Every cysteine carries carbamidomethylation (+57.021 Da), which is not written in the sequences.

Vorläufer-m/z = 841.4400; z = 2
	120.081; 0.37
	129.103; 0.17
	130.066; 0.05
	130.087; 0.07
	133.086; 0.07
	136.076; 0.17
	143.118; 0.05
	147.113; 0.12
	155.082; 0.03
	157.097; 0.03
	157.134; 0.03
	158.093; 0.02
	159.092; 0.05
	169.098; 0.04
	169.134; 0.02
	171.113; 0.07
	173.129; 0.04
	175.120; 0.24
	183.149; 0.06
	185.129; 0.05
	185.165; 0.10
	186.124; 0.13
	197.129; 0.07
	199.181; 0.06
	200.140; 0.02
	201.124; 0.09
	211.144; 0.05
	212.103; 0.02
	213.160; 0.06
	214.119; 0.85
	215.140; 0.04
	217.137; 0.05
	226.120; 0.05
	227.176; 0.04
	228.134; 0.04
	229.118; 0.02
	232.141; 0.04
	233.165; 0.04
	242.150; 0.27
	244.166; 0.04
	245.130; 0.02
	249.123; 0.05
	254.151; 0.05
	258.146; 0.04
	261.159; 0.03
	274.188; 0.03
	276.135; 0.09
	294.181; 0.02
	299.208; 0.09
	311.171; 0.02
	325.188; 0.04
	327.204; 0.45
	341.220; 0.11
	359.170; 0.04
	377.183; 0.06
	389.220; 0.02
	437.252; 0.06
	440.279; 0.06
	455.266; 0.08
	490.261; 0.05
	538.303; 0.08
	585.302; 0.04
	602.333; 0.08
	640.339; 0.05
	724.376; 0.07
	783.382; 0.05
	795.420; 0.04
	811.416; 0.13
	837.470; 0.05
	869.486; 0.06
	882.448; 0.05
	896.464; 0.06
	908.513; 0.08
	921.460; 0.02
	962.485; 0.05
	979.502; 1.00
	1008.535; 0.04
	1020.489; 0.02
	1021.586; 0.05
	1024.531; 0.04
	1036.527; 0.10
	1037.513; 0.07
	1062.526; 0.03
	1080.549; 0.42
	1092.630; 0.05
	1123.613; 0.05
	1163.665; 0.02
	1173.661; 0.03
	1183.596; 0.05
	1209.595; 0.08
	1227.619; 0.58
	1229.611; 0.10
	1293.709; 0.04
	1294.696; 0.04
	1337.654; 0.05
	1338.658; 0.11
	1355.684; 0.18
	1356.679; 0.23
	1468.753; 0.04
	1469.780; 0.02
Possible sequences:
1) [Carbamyl]-AVLQFTPASWTYVR [0.99]
Modified residues: carbamylation on the N-terminus
Calculated monoisotopic mass: 1680.8624 Da
Mass error: +1.8 ppm
Matched intensity: 68%
Bond coverage: 12 of 13
Protein match: Phosphatidylserine synthase 1 (PTDSS1, P48651)
Location: 263-276
Organism: Homo sapiens
Measured neutral mass: 1680.865 Da
Stretches of unproven order: A1-V2
Ions assigned:
175.120: y1
274.188: y2
437.252: y3
538.303: y4
724.376: y5
811.416: y6
882.448: y7
979.502: y8
490.261: y8++
1080.549: y9
1227.619: y10
1355.684: y11
1468.753: y12
214.119: b2
327.204: b3
455.266: b4
602.333: b5
158.093: y1-NH3
962.485: y8-NH3
1337.654: y11-H2O
1338.658: y11-NH3
585.302: b5-NH3
186.124: a2
299.208: a3
169.098: int(PA)
185.165: int(VL-CO)
213.160: int(VL)
242.150: int(LQ)
249.123: int(FT)
276.135: int(QF)
341.220: int(VLQ)
359.170: int(QFT-H2O)
377.183: int(QFT)
389.220: int(LQF)
120.081: imm(F)
136.076: imm(Y)
159.092: imm(W)
1356.679: y11 13C

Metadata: organism=Homo sapiens. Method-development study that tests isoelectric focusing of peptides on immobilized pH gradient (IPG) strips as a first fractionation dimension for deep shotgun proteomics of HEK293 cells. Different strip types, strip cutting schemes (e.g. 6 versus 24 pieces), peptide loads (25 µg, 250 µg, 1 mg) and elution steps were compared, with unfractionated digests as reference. Recorded for this sample: run type: fraction series; strain: HEK293; material: cells; dose: 250 µg peptide; fraction: 05. The enzyme used for digestion was trypsin. Fragmentation method: HCD.